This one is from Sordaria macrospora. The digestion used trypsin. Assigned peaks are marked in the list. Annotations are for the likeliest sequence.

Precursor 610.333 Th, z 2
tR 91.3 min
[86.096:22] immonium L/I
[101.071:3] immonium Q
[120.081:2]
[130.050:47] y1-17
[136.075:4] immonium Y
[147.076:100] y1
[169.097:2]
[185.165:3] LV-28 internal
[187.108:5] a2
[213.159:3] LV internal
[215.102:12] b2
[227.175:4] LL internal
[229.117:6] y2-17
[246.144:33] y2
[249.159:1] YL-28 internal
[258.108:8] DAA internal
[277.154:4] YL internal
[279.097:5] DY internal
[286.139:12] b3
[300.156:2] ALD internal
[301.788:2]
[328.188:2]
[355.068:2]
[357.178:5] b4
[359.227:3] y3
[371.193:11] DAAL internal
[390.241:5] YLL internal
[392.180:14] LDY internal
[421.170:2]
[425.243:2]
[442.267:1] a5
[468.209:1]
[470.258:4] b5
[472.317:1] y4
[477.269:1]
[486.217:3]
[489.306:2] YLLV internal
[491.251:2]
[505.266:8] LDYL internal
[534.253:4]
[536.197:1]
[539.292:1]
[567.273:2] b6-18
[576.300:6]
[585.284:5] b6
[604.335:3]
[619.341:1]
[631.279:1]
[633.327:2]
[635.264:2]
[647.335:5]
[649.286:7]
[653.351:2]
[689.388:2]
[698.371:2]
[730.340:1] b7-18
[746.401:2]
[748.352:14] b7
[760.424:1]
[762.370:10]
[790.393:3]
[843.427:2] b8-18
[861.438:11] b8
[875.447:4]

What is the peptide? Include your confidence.
VDAALDYLLVQ
ID confidence: 0.99
Next best: none

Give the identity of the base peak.
The peak at m/z 147.076 comes from y1, that is, the last residue (Q), charge 1+.